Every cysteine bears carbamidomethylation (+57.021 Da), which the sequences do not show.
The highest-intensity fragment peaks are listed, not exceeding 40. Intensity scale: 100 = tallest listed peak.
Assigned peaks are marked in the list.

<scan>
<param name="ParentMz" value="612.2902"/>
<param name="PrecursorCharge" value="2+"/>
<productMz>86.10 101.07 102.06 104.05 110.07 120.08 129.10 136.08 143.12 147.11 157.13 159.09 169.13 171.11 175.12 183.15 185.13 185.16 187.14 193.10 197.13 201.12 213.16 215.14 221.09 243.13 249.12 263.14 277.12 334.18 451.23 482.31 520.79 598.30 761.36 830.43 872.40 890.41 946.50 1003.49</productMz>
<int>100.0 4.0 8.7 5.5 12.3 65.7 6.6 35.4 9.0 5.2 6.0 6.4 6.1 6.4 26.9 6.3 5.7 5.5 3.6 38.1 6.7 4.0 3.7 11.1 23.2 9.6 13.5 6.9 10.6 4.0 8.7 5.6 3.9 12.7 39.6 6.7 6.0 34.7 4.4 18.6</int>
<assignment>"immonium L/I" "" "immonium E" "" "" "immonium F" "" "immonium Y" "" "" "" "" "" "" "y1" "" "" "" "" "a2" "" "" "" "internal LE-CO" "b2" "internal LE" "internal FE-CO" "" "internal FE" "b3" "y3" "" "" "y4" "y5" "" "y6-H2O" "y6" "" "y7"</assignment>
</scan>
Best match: GYLEYFFER (confident, 99%)
Elemental formula: C60H78N12O16 | Theoretical neutral mass: 1222.5659 Da | Bond coverage: 6 of 8 | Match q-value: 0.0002 | Protein's organism: Streptomyces rimosus

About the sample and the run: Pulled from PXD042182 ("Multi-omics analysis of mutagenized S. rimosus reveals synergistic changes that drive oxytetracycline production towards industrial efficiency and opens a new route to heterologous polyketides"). The sample was prepared from Streptomyces rimosus subsp. rimosus. Sample conditions: material: cells. The protease used was trypsin. For these measurements the instrument was Q Exactive HF. The software merged each recognised isotope cluster into one peak at charge 1.